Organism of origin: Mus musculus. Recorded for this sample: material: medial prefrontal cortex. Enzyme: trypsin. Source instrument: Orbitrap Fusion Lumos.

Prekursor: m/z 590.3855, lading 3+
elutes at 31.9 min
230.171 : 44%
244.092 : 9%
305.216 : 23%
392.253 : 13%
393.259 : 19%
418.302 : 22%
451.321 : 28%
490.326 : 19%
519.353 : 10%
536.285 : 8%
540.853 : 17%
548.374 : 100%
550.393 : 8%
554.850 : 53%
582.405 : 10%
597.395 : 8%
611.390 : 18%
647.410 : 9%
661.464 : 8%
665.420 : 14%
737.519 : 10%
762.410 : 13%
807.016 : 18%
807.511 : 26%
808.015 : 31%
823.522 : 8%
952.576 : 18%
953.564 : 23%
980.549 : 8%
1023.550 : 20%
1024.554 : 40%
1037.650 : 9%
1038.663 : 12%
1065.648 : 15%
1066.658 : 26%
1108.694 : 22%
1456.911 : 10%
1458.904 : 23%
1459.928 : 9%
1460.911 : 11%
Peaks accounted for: [(451.321, "y1"), (548.374, "y2"), (661.464, "y3"), (737.519, "b1"), (490.326, "b3 2+"), (1108.694, "b4"), (554.850, "b4 2+"), (611.390, "b5 2+"), (305.216, "whole tag")]
Call: [+304.2071]-K[+304.2071]LEEIPK[+304.2071]
Assignment confidence: 99%
PTMs: a TMTpro tag on the N-terminus, a TMTpro tag on K1 and a TMTpro tag on K7
Molecular formula: C63[13C]21H144N12[15N]6O21
Calculated monoisotopic mass: 1768.1280 Da
Precursor error: +3.8 ppm
Matched intensity: 35%
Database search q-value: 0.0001
Protein match: 26S proteasome non-ATPase regulatory subunit 12 (Psmd12, Q9D8W5)
Residues: 295-301
Organism: Mus musculus
Neutral mass: 1768.135 Da
Order not shown by the fragments: L2-E3